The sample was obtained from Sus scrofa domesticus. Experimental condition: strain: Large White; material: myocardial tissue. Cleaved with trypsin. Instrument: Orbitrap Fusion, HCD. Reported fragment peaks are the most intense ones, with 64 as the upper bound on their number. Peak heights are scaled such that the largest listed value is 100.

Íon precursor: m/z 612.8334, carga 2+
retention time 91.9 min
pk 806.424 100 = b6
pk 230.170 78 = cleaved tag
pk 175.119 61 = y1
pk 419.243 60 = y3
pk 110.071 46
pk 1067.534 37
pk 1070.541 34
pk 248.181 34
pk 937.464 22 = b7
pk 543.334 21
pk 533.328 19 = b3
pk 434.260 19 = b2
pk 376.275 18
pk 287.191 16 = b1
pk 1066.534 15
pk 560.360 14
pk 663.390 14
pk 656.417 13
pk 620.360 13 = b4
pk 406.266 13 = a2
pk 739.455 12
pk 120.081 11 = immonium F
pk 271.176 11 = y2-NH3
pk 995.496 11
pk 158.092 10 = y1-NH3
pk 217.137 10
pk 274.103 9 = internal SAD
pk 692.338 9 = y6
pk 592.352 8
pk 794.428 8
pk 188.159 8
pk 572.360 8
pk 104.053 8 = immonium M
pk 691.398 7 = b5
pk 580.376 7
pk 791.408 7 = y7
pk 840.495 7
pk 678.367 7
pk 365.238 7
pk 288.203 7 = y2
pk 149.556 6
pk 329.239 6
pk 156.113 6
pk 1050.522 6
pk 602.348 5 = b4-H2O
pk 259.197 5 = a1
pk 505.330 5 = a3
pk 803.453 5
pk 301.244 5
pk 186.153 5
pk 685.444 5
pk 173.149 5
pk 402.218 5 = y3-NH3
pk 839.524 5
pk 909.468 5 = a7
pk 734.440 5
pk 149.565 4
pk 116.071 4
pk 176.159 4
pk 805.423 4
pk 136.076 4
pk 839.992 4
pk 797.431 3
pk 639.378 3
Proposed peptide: [+229.1629]-GFVSADMIR
Confidence: 99%
Not ruled out: none in contention
Mods: a TMT 6/10/11-plex tag on the N-terminus
Molecular formula: C51[13C]4H90N13[15N]O15S
Precursor error: -1.0 ppm
Matched intensity: 54%
Bonds covered: 8 of 8
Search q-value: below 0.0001
Residues whose order the peaks leave open: none